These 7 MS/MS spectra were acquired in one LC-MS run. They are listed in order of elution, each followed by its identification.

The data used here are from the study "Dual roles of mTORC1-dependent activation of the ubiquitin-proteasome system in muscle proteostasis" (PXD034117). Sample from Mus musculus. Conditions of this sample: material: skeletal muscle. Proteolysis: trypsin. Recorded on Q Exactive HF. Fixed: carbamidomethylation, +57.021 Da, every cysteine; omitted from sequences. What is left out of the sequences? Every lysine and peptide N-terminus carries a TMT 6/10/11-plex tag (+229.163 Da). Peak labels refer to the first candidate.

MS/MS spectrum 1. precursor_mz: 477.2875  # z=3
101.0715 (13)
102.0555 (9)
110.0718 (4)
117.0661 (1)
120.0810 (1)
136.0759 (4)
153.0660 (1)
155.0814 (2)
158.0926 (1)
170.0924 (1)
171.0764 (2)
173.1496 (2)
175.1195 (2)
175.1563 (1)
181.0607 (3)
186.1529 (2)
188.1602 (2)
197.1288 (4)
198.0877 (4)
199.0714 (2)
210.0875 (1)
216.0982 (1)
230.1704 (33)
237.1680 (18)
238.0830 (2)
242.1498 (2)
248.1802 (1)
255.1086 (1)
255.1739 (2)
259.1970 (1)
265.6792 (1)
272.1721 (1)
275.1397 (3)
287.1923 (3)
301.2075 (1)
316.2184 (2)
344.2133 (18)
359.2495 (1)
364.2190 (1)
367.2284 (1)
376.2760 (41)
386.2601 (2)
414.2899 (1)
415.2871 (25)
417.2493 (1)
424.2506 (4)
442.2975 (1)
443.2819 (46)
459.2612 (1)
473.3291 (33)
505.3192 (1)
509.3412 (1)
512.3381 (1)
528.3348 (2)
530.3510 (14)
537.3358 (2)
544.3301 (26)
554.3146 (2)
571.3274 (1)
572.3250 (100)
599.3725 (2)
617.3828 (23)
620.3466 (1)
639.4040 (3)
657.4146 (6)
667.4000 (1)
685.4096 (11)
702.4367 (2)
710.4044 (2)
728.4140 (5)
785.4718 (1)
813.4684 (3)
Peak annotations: 376.2760 -> y1 +K; 473.3291 -> y2 +P; 237.1680 -> y2 2+; 530.3510 -> y3 +G; 265.6792 -> y3 2+; 617.3828 -> y4 +S; 287.1923 -> b1 +G; 344.2133 -> b2 +G; 443.2819 -> b3 +V; 572.3250 -> b4 +E; 685.4096 -> b5 +L; 813.4684 -> b6 +Q; 359.2495 -> y1-NH3; 512.3381 -> y3-H2O; 599.3725 -> y4-H2O; 728.4140 -> y5-NH3; 364.2190 -> y5-H2O 2+; 554.3146 -> b4-H2O; 667.4000 -> b5-H2O; 259.1970 -> a1; 316.2184 -> a2; 415.2871 -> a3; 544.3301 -> a4; 657.4146 -> a5; 785.4718 -> a6; 155.0814 -> int(GP); 198.0877 -> int(QS-H2O); 216.0982 -> int(QS); 242.1498 -> int(LQ); 101.0715 -> Imm-Q; 102.0555 -> Imm-E; 230.1704 -> tag ion
Best hit: GGVELQSGPK
Probability correct: 0.99
Error: +4.5 ppm

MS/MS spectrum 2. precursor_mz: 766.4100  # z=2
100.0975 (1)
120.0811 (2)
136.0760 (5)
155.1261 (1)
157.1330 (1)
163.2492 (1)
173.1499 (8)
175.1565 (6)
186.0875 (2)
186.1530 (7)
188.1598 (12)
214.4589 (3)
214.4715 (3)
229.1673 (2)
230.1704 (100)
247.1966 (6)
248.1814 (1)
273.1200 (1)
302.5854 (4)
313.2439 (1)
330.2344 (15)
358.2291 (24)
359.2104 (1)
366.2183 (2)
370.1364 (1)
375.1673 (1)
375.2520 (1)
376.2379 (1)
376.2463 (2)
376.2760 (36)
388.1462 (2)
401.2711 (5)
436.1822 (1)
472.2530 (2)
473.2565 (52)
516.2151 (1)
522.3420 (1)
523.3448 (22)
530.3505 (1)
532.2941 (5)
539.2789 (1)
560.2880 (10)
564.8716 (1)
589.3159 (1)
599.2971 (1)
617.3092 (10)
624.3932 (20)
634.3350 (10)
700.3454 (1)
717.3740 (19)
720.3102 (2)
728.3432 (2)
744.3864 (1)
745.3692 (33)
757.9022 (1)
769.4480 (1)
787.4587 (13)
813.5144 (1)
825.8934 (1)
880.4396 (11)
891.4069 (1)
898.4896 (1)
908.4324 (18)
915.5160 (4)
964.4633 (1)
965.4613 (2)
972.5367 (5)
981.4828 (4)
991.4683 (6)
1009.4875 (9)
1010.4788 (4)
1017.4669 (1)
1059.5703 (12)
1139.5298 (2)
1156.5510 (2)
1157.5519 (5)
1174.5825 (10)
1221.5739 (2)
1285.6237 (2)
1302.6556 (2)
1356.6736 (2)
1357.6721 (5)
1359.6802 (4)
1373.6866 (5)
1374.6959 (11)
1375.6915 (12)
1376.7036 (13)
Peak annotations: 376.2760 -> y1 +K; 523.3448 -> y2 +F; 624.3932 -> y3 +T; 787.4587 -> y4 +Y; 915.5160 -> y5 +Q; 972.5367 -> y6 +G; 1059.5703 -> y7 +S; 358.2291 -> b1 +Q; 473.2565 -> b2 +D; 560.2880 -> b3 +S; 617.3092 -> b4 +G; 745.3692 -> b5 +Q; 908.4324 -> b6 +Y; 1009.4875 -> b7 +T; 1156.5510 -> b8 +F; 769.4480 -> y4-H2O; 898.4896 -> y5-NH3; 599.2971 -> b4-H2O; 728.3432 -> b5-NH3; 891.4069 -> b6-NH3; 991.4683 -> b7-H2O; 1139.5298 -> b8-NH3; 330.2344 -> a1; 532.2941 -> a3; 589.3159 -> a4; 717.3740 -> a5; 880.4396 -> a6; 981.4828 -> a7; 757.9022 -> precursor-NH3 2+; 186.0875 -> int(GQ); 273.1200 -> int(SGQ); 388.1462 -> int(DSGQ); 436.1822 -> int(SGQY); 120.0811 -> Imm-F; 136.0760 -> Imm-Y; 230.1704 -> tag ion
Best hit: QDSGQYTFK
Probability correct: 0.90
Error: -1.9 ppm

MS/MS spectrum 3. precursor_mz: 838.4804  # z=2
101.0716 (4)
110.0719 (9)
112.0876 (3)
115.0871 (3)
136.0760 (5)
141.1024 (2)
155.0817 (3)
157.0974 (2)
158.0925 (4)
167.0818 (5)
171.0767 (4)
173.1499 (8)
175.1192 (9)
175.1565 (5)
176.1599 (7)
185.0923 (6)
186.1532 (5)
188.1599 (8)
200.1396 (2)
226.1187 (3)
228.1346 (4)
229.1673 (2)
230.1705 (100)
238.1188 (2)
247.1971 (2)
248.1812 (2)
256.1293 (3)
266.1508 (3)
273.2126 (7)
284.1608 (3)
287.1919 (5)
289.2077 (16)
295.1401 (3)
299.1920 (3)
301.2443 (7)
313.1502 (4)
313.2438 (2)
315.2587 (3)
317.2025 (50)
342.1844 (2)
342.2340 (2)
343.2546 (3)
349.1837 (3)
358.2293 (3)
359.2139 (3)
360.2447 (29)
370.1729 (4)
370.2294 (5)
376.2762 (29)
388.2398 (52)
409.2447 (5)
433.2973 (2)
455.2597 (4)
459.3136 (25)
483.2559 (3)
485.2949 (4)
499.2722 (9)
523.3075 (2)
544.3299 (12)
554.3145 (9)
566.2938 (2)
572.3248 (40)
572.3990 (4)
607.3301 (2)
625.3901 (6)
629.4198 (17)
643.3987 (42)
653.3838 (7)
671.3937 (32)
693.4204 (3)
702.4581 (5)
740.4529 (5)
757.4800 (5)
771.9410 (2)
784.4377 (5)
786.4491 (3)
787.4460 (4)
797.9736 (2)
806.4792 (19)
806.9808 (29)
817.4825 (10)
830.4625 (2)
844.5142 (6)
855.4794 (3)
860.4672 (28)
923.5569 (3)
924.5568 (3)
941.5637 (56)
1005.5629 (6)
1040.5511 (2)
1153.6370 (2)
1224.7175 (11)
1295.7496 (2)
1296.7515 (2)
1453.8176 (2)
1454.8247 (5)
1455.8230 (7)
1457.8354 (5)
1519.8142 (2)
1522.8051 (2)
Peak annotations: 376.2762 -> y1 +K; 523.3075 -> y2 +M[Oxidation]; 693.4204 -> y4 +GL; 1005.5629 -> y7 +PSQ; 317.2025 -> b1 +S; 388.2398 -> b2 +A; 485.2949 -> b3 +P; 572.3248 -> b4 +S; 671.3937 -> b5 +V; 855.4794 -> b7 +PS; 1040.5511 -> b9 +QG; 1153.6370 -> b10 +L; 459.3136 -> y2-CH4SO; 572.3990 -> y3-CH4SO; 629.4198 -> y4-CH4SO; 757.4800 -> y5-CH4SO; 844.5142 -> y6-CH4SO; 941.5637 -> y7-CH4SO; 1224.7175 -> y10-CH4SO; 1295.7496 -> y11-CH4SO; 370.2294 -> b2-H2O; 554.3145 -> b4-H2O; 653.3838 -> b5-H2O; 289.2077 -> a1; 360.2447 -> a2; 544.3299 -> a4; 643.3987 -> a5; 806.4792 -> precursor-CH4SO 2+; 238.1188 -> int(APS-H2O); 256.1293 -> int(APS); 266.1508 -> int(PSV-H2O); 284.1608 -> int(PSV); 295.1401 -> int(PSQ-H2O); 313.1502 -> int(PSQ); 370.1729 -> int(PSQG); 483.2559 -> int(PSQGL); 101.0716 -> Imm-Q; 230.1705 -> tag ion; 806.9808 -> precursor-CH4SO 2+ 13C; 1296.7515 -> y11-CH4SO 13C
Best hit: SAPSVPSQGLM[Oxidation]K
Probability correct: 0.99
Error: +4.9 ppm

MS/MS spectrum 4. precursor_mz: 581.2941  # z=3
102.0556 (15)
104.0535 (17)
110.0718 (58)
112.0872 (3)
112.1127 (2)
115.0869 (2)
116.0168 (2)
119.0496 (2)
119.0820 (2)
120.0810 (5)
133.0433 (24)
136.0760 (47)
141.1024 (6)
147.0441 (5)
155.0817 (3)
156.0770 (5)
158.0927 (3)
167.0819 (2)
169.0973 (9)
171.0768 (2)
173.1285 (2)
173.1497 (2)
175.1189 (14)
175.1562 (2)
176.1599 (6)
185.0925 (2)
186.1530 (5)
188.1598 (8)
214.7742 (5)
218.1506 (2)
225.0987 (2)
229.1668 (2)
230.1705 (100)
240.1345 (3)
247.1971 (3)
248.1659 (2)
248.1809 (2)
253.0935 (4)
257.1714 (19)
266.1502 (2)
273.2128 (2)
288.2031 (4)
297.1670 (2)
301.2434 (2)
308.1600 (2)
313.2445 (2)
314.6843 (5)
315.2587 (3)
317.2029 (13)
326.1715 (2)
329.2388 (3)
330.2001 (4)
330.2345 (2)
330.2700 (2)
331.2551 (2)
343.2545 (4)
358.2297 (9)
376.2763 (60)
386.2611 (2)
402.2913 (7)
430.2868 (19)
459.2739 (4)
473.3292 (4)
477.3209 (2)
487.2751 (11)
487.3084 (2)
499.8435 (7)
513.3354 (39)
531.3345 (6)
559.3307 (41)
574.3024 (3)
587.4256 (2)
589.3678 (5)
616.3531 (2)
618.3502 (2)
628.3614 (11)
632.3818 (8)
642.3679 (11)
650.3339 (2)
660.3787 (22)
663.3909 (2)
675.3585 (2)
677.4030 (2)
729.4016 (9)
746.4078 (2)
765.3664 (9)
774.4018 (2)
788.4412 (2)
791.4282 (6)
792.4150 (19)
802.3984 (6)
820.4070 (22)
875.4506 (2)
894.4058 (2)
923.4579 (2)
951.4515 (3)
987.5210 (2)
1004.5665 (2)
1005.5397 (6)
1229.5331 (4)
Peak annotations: 376.2763 -> y1 +K; 513.3354 -> y2 +H; 257.1714 -> y2 2+; 628.3614 -> y3 +D; 314.6843 -> y3 2+; 791.4282 -> y4 +Y; 317.2029 -> b1 +S; 430.2868 -> b2 +L; 559.3307 -> b3 +E; 660.3787 -> b4 +T; 820.4070 -> b5 +C; 951.4515 -> b6 +M; 1229.5331 -> b8 +YD; 774.4018 -> y4-NH3; 642.3679 -> b4-H2O; 802.3984 -> b5-H2O; 402.2913 -> a2; 531.3345 -> a3; 632.3818 -> a4; 792.4150 -> a5; 923.4579 -> a6; 225.0987 -> int(DH-CO); 253.0935 -> int(DH); 102.0556 -> Imm-E; 104.0535 -> Imm-M; 110.0718 -> Imm-H; 133.0433 -> Imm-C(cam); 136.0760 -> Imm-Y; 230.1705 -> tag ion
Best hit: SLETCMYDHK
Probability correct: 0.99
Error: +1.4 ppm

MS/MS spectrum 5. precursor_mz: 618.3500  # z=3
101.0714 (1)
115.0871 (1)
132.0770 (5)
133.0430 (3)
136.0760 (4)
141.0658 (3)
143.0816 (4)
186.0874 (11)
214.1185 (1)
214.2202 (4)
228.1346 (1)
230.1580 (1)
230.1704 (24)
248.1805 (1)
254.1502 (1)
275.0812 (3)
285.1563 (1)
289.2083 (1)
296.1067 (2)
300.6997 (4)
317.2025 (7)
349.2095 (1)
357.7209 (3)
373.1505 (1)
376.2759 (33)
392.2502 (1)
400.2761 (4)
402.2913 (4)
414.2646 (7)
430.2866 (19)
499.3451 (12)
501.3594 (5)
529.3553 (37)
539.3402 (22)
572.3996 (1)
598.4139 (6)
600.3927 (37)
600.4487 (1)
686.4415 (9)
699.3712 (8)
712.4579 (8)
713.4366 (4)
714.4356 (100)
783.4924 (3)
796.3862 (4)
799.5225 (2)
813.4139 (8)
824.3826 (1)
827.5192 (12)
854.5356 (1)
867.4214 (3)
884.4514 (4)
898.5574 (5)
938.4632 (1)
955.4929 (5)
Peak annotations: 376.2759 -> y1 +K; 539.3402 -> y2 +Y; 699.3712 -> y3 +C; 813.4139 -> y4 +N; 884.4514 -> y5 +A; 955.4929 -> y6 +A; 317.2025 -> b1 +S; 430.2866 -> b2 +L; 529.3553 -> b3 +V; 600.3927 -> b4 +A; 714.4356 -> b5 +N; 827.5192 -> b6 +L; 898.5574 -> b7 +A; 796.3862 -> y4-NH3; 867.4214 -> y5-NH3; 938.4632 -> y6-NH3; 289.2083 -> a1; 402.2913 -> a2; 501.3594 -> a3; 572.3996 -> a4; 686.4415 -> a5; 799.5225 -> a6; 115.0871 -> int(AA-CO); 143.0816 -> int(AA); 186.0874 -> int(AN); 214.1185 -> int(AAA); 228.1346 -> int(NL); 275.0812 -> int(NC); 285.1563 -> int(VAN); 133.0430 -> Imm-C(cam); 136.0760 -> Imm-Y; 230.1704 -> tag ion
Best hit: SLVANLAAANCYK
Probability correct: 0.99
Error: -0.0 ppm

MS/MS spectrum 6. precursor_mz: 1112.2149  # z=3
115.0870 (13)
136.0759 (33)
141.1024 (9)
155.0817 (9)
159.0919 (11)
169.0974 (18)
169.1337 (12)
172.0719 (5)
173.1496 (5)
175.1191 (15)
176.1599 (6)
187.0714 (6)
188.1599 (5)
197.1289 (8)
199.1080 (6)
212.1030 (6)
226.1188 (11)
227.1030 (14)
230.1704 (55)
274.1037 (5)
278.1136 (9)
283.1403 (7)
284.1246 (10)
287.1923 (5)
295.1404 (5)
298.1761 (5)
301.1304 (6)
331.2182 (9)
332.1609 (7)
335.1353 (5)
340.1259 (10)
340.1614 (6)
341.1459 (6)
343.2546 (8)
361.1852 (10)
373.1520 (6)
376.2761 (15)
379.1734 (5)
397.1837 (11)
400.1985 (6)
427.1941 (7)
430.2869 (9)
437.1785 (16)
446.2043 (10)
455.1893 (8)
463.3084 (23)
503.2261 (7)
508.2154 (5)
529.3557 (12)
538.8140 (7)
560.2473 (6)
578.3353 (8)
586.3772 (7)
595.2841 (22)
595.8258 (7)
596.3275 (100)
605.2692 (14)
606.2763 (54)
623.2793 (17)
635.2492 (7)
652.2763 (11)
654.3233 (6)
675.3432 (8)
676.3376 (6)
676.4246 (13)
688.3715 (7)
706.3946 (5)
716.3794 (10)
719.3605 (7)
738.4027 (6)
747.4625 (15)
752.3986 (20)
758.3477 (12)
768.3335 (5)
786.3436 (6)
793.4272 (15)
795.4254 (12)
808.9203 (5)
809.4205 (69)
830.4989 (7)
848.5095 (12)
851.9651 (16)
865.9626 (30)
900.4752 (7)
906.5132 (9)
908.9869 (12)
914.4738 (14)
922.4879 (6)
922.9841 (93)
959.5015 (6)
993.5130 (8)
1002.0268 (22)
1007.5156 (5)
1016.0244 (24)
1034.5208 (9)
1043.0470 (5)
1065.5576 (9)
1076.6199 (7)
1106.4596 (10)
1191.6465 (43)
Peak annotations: 652.2763 -> y6; 1106.4596 -> y12; 331.2182 -> b1 +T; 606.2763 -> b3 +CD; 719.3605 -> b4 +I; 1076.6199 -> b5 +K; 538.8140 -> b5 2+; 1191.6465 -> b6 +D; 596.3275 -> b6 2+; 688.3715 -> b8 2+ +PS; 752.3986 -> b9 2+ +Q; 809.4205 -> b10 2+ +N; 865.9626 -> b11 2+ +I; 922.9841 -> b12 2+ +N; 1016.0244 -> b13 2+ +W; 1065.5576 -> b14 2+ +V; 635.2492 -> y6-NH3; 914.4738 -> b12-NH3 2+; 1007.5156 -> b13-NH3 2+; 141.1024 -> int(PA-CO); 155.0817 -> int(GP); 169.0974 -> int(PA); 169.1337 -> int(VP-CO); 172.0719 -> int(NG); 187.0714 -> int(EG); 197.1289 -> int(VP); 199.1080 -> int(PE-CO); 212.1030 -> int(GGP); 226.1188 -> int(GPA); 227.1030 -> int(PE); 278.1136 -> int(YN); 283.1403 -> int(GGPA); 284.1246 -> int(PEG); 301.1304 -> int(NW); 332.1609 -> int(PAY); 335.1353 -> int(YNG); 341.1459 -> int(PEGG); 400.1985 -> int(NWV); 427.1941 -> int(PSQN); 446.2043 -> int(PAYN); 455.1893 -> int(PEGGGG); 503.2261 -> int(PAYNG); 586.3772 -> int(DIK); 654.3233 -> int(PSQNIN); 136.0759 -> Imm-Y; 159.0919 -> Imm-W; 230.1704 -> tag ion
Best hit: TCDIKDPSQNINWVVPEGGGGPAYNGM
Probability correct: 0.99
Error: +1.9 ppm
Probable co-eluting peptide: GTGGVDTAAVGAVFDISNADR [z=2] - 175.1191 -> y1; 361.1852 -> y3; 675.3432 -> y6; 716.3794 -> b6; 959.5015 -> b9

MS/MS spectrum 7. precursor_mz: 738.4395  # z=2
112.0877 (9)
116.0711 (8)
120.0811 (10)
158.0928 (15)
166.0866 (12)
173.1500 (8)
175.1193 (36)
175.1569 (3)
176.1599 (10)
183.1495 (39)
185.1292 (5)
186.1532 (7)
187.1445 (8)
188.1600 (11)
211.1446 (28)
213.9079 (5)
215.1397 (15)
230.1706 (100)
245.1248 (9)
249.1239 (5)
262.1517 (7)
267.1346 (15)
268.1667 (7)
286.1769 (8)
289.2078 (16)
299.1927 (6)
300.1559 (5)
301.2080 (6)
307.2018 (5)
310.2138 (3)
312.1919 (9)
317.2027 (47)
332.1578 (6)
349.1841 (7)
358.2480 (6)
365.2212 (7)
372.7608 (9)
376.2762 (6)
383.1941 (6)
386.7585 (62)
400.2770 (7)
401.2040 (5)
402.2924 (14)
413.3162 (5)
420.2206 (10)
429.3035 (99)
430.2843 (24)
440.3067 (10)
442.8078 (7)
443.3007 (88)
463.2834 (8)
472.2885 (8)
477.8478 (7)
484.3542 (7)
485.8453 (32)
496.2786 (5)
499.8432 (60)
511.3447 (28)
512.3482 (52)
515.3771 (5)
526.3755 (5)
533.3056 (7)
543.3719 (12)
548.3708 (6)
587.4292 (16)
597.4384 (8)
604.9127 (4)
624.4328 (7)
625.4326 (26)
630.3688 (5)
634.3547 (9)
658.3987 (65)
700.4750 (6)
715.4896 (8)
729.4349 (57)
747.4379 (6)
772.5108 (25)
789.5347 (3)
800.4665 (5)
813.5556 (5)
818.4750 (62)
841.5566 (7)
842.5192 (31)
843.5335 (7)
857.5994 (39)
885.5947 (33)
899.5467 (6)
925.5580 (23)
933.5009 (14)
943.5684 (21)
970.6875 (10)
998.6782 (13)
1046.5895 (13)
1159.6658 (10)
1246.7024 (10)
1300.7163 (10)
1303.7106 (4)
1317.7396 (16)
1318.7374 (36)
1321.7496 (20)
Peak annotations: 175.1193 -> y1 +R; 262.1517 -> y2 +S; 349.1841 -> y3 +S; 420.2206 -> y4 +A; 533.3056 -> y5 +L; 634.3547 -> y6 +T; 747.4379 -> y7 +L; 818.4750 -> y8 +A; 933.5009 -> y9 +D; 1046.5895 -> y10 +L; 1159.6658 -> y11 +L; 317.2027 -> b1 +S; 430.2843 -> b2 +L; 543.3719 -> b3 +L; 658.3987 -> b4 +D; 729.4349 -> b5 +A; 842.5192 -> b6 +L; 943.5684 -> b7 +T; 158.0928 -> y1-NH3; 245.1248 -> y2-NH3; 332.1578 -> y3-NH3; 365.2212 -> y7-H2O 2+; 800.4665 -> y8-H2O; 925.5580 -> b7-H2O; 289.2078 -> a1; 402.2924 -> a2; 515.3771 -> a3; 268.1667 -> int(ALT-H2O); 286.1769 -> int(ALT); 300.1559 -> int(LDA); 401.2040 -> int(DALT); 112.0877 -> Imm-R-NH3; 230.1706 -> tag ion
Best hit: SLLDALTLASSR
Probability correct: 0.99
Error: +5.9 ppm